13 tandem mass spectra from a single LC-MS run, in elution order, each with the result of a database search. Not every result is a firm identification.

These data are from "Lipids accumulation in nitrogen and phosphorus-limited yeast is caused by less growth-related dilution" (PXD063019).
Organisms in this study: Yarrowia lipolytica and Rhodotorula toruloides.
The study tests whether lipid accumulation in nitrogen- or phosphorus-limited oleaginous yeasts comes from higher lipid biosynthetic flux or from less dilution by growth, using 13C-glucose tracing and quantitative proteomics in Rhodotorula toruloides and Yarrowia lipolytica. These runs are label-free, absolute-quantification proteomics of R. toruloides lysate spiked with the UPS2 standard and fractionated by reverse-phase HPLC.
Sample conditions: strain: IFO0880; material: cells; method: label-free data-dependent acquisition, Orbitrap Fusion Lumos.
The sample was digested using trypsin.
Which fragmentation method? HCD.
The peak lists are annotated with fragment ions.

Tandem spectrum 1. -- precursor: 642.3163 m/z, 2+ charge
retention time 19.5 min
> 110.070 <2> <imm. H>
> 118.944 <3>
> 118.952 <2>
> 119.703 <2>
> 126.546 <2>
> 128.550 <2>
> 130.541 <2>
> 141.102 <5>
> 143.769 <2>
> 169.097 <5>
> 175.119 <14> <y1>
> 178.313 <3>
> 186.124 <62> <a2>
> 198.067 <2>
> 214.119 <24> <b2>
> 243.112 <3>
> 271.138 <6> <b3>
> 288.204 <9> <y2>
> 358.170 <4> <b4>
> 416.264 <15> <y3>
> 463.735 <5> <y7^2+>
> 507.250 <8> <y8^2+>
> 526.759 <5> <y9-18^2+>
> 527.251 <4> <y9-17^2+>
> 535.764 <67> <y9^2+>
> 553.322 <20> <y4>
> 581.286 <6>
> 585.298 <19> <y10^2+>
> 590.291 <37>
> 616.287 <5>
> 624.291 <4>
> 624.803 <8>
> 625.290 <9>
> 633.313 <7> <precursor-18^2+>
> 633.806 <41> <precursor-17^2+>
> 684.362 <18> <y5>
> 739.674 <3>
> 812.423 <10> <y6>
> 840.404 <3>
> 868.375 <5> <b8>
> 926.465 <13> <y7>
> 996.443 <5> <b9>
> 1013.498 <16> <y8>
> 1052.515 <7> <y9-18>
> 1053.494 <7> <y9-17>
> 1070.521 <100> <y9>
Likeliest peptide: NVGSNQMHQIR (confidence 99%)
Chemical formula: C51H86N20O17S
Calculated monoisotopic mass: 1282.6201 Da
Precursor neutral mass: 1282.618 Da
Termini: one end was not made by the enzyme
Residues the ladder does not order: none

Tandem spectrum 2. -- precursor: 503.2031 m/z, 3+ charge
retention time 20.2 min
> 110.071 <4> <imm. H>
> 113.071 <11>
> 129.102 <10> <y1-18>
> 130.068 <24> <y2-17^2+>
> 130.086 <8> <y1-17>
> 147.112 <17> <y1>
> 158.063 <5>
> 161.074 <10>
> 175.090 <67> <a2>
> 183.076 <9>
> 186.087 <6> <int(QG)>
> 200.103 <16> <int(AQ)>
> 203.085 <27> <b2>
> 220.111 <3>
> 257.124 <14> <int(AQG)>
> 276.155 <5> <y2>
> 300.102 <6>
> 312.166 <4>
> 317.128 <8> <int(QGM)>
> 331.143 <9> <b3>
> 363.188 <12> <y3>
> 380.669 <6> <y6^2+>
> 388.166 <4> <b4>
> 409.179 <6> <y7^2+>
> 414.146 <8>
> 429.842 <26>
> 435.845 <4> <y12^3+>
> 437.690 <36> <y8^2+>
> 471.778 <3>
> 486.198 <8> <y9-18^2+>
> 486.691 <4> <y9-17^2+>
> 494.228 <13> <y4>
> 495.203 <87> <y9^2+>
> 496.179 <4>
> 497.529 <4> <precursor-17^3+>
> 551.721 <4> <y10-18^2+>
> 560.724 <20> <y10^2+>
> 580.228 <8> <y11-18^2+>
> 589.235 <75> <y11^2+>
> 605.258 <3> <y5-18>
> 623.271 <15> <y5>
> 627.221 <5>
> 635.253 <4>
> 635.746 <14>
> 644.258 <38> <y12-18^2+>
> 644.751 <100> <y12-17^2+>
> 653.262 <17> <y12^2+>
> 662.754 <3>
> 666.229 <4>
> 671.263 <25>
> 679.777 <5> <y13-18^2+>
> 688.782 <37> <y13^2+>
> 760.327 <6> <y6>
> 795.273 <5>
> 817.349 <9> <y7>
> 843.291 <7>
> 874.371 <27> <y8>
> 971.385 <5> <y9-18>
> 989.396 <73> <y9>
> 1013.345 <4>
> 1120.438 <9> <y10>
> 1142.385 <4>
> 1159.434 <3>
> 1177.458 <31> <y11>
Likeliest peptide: MAQGMN(deam)GGHEMSEK (confidence 99%)
Chemical formula: C58H94N18O23S3
Calculated monoisotopic mass: 1506.5901 Da
Precursor neutral mass: 1506.587 Da
Residues the ladder does not order: none

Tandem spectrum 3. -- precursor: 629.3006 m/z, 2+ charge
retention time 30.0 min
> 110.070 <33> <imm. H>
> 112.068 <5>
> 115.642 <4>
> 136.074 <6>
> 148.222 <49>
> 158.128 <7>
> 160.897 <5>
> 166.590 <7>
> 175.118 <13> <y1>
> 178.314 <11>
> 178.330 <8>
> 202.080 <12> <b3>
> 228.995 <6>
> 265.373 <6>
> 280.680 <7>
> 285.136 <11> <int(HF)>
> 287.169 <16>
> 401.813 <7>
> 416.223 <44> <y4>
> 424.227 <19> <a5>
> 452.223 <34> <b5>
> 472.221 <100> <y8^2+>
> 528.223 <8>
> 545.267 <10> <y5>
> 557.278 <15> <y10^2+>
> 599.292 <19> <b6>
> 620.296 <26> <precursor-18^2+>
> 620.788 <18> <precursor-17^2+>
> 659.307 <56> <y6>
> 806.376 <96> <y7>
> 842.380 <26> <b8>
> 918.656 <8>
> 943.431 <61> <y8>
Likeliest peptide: SGGIHFNEPSGR (confidence 99%)
Chemical formula: C53H80N18O18
Calculated monoisotopic mass: 1256.5898 Da
Precursor neutral mass: 1256.587 Da
Termini: one end was not made by the enzyme
Residues the ladder does not order: S1-G2, P9-G11

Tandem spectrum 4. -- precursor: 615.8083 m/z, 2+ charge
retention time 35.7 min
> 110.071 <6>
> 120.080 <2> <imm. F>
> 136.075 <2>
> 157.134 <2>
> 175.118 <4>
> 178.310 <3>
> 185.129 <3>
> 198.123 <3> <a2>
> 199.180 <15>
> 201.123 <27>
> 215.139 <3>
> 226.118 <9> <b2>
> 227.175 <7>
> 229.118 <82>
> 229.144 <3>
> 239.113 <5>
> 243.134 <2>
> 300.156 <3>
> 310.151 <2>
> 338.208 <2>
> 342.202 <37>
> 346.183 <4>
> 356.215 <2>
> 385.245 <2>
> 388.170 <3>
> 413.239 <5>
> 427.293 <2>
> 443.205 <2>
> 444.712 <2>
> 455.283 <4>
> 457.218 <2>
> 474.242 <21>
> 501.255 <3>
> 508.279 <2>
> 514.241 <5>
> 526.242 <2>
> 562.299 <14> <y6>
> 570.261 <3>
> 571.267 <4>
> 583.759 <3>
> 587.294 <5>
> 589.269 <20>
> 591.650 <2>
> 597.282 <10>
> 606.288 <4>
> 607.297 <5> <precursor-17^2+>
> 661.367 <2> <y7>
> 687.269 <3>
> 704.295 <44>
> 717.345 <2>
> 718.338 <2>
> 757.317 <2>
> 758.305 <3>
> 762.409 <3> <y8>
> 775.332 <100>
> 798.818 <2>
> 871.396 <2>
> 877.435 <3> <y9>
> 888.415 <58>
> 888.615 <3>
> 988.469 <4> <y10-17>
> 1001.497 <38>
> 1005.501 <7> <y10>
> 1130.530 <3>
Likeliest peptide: PQQDTVPFGGGK (confidence 60%)
Precursor neutral mass: 1229.602 Da

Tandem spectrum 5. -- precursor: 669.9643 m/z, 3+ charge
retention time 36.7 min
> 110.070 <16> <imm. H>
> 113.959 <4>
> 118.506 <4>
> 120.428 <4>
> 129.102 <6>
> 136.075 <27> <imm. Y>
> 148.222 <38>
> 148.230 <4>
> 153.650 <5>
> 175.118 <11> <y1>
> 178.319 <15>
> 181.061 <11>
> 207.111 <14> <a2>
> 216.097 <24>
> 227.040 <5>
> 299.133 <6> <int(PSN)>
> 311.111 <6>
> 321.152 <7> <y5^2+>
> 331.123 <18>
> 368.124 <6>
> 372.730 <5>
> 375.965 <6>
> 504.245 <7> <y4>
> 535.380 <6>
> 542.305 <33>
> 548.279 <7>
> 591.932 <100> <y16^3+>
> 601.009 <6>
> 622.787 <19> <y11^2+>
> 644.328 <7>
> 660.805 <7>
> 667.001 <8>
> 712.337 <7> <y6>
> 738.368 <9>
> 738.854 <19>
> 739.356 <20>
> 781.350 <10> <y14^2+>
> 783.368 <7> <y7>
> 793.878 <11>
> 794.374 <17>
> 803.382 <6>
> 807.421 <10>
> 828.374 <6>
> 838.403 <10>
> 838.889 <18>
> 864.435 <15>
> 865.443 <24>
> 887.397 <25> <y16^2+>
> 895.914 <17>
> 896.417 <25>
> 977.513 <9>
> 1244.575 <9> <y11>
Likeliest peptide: AYPN(deam)GPYPSNYAAHEAER (confidence 85%)
Chemical formula: C89H122N24O30
Calculated monoisotopic mass: 2006.8759 Da
Precursor neutral mass: 2006.871 Da
Residues the ladder does not order: A1-Y2, P3-N4, G5-Y7, P8-Y11, E15-E17

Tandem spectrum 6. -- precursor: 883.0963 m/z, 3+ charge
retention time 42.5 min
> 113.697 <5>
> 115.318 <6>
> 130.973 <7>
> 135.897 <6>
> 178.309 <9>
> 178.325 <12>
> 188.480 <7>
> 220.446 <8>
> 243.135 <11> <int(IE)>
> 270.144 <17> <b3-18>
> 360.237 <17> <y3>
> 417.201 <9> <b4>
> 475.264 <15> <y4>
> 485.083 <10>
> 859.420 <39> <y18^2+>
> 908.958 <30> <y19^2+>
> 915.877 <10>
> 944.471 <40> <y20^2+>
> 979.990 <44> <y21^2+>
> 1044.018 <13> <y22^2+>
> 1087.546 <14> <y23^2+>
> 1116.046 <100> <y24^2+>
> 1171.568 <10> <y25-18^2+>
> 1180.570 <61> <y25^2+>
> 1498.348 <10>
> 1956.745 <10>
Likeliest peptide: SSIEGSQAAVTAGGPESTGSGVEIDGRK (confidence 90%)
Chemical formula: C107H179N33O45
Calculated monoisotopic mass: 2646.2733 Da
Precursor neutral mass: 2646.267 Da
Termini: one end was not made by the enzyme
Residues the ladder does not order: S1-I3, T11-I24, G26-K28

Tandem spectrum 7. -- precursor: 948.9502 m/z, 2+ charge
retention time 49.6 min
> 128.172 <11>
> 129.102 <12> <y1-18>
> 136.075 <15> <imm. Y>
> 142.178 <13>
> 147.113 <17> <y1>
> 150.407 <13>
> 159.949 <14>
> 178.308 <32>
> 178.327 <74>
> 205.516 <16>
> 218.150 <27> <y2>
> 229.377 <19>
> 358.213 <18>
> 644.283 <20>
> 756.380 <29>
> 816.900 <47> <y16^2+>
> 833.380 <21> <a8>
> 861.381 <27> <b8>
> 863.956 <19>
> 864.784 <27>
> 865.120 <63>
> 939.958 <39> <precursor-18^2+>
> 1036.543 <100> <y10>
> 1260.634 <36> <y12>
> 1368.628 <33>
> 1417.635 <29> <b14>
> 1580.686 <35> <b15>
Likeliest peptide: TYTGDVSHPSTAAEYVAK (confidence 90%)
Chemical formula: C83H125N21O30
Calculated monoisotopic mass: 1895.8901 Da
Precursor neutral mass: 1895.886 Da
Termini: one end was not made by the enzyme
Residues the ladder does not order: T1-Y2, T3-V6, S7-H8, P9-E14

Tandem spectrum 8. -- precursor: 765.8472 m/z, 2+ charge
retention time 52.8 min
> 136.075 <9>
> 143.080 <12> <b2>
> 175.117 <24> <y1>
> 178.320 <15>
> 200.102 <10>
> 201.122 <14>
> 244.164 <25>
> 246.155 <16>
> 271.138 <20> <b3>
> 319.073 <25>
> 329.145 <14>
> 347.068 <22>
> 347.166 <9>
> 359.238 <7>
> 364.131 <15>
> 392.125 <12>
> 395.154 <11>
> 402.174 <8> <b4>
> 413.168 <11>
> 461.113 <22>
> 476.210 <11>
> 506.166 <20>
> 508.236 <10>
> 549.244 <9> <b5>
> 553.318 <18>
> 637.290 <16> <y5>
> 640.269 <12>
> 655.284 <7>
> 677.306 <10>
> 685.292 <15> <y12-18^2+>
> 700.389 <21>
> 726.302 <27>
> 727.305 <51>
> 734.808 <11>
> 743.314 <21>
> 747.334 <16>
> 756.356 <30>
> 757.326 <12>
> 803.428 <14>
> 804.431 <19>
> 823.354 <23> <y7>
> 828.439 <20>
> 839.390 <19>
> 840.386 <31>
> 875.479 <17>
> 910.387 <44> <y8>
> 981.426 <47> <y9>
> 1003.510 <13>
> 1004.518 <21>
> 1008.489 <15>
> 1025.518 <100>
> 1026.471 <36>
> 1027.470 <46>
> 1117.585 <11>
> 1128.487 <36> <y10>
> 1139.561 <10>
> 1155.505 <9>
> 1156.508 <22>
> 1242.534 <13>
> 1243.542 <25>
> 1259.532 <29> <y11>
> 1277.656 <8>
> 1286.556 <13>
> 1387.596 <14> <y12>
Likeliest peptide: AAQMFASGEGEFER selected as M+1 (confidence 90%)
Chemical formula: C65H96N18O23S
Calculated monoisotopic mass: 1528.6616 Da
Precursor neutral mass: 1529.680 Da (M+1 peak)
Residues the ladder does not order: G8-E9, G10-E13

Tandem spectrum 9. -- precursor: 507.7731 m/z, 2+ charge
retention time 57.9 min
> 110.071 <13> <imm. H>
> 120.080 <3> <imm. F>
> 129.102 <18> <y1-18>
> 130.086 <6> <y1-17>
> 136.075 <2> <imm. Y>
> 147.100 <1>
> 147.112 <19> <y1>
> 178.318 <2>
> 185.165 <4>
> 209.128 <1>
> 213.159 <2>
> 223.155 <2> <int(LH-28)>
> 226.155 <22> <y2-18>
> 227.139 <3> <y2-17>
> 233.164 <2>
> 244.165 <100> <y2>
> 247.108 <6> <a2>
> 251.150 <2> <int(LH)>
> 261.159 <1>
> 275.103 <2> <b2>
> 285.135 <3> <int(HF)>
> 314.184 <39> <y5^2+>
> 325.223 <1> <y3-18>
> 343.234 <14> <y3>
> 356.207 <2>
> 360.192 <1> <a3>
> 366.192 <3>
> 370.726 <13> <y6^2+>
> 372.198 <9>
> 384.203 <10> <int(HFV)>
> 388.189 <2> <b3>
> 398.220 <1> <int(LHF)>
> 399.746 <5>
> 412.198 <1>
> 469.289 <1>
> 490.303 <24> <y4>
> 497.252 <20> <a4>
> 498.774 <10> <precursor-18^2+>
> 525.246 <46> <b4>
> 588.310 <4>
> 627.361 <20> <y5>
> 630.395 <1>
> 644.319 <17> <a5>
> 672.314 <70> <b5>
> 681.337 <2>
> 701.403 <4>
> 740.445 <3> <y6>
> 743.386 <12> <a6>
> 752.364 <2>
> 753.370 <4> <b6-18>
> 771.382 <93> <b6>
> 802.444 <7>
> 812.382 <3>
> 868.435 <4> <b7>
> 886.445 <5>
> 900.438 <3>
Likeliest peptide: (pyro)-EYLHFVPK (confidence 75%)
Precursor neutral mass: 1013.532 Da

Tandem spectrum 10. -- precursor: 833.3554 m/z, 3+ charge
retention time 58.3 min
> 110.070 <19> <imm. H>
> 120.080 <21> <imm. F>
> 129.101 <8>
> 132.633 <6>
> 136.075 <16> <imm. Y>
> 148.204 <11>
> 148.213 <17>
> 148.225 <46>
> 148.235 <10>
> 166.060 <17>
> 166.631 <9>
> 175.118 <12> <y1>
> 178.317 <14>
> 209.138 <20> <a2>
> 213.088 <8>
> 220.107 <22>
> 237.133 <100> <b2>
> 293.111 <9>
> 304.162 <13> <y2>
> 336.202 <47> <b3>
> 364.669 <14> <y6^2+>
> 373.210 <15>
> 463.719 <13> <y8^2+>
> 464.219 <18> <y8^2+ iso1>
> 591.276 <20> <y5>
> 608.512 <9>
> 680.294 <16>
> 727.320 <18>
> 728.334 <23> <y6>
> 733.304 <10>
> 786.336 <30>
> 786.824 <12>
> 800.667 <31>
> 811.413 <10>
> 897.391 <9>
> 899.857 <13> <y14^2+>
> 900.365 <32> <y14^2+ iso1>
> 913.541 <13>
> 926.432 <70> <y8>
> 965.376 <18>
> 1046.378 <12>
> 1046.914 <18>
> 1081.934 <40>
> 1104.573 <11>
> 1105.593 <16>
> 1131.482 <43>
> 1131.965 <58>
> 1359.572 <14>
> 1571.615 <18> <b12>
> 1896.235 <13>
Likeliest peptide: VHVAYEC(nem)PDC(nem)GFPTHASEER selected as M+1 (confidence 90%)
Chemical formula: C108H153N29O36S2
Calculated monoisotopic mass: 2496.0474 Da
Precursor neutral mass: 2497.044 Da (M+1 peak)
Residues the ladder does not order: V1-H2, A4-E6, C7-F12, P13-T14, A16-E18

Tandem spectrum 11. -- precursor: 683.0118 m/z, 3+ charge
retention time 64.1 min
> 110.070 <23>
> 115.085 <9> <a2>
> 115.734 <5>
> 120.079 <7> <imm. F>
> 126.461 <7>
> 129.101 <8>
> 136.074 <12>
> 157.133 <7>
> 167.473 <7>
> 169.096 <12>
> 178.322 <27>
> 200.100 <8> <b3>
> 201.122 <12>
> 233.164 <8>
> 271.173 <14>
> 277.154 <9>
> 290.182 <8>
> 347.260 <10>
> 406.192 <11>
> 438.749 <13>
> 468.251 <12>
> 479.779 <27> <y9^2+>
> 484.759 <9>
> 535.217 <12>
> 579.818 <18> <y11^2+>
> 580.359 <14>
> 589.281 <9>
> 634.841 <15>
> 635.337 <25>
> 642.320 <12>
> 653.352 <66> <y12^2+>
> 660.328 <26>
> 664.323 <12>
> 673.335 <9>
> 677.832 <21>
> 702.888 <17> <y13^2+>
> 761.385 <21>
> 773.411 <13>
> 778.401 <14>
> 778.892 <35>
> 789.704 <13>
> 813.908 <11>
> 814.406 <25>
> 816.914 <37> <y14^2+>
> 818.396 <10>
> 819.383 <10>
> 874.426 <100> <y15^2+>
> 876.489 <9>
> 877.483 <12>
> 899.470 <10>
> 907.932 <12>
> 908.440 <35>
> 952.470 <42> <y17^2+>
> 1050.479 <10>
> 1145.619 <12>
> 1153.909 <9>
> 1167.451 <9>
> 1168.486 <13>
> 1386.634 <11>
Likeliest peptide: AAGVDC(nem)VFEAPPAAPPRPR selected as M+1 (confidence 90%)
Chemical formula: C91H140N26O26S
Calculated monoisotopic mass: 2045.0153 Da
Precursor neutral mass: 2046.014 Da (M+1 peak)
Residues the ladder does not order: E9-A10, P11-R19

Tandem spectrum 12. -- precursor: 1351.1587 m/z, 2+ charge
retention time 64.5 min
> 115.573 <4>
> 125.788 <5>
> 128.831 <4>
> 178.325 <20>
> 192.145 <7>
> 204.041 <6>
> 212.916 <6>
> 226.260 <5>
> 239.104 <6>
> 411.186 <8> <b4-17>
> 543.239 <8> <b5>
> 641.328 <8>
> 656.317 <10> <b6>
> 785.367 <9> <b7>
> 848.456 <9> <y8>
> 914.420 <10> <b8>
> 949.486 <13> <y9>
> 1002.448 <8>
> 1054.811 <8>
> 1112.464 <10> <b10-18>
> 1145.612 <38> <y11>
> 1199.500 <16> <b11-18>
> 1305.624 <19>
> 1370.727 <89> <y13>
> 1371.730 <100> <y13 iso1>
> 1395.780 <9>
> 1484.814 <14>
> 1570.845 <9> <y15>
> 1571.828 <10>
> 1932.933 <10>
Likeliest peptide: ADLQDLEESESLPQPVTSNQTTAVK selected as M+1 (confidence 80%); ADLQDLEESESLPQ(deam)PVTSNQTTAVK (confidence 5%)
A deamidated peptide is hard to tell from a heavier isotope of the unmodified one.
Precursor neutral mass: 2700.303 Da (M+1 peak)

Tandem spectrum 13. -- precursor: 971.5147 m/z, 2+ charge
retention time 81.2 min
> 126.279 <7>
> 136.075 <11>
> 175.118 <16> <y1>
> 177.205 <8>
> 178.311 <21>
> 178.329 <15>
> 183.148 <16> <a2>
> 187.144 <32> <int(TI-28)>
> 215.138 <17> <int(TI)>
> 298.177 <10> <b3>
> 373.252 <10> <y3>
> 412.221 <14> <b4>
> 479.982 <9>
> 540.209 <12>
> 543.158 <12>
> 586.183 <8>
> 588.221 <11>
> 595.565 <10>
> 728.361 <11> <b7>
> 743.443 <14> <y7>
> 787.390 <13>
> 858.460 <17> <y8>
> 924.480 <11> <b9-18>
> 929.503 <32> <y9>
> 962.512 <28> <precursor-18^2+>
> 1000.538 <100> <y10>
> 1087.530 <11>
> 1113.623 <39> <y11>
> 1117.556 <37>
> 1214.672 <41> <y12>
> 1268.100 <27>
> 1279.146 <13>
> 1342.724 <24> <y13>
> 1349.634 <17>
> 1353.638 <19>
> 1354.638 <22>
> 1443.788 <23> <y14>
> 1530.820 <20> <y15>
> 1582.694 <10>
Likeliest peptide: PLSNSTQTIAADLAADVVR (confidence 99%)
Chemical formula: C82H140N24O30
Calculated monoisotopic mass: 1941.0167 Da
Precursor neutral mass: 1941.015 Da
Residues the ladder does not order: P1-S3, L13-D16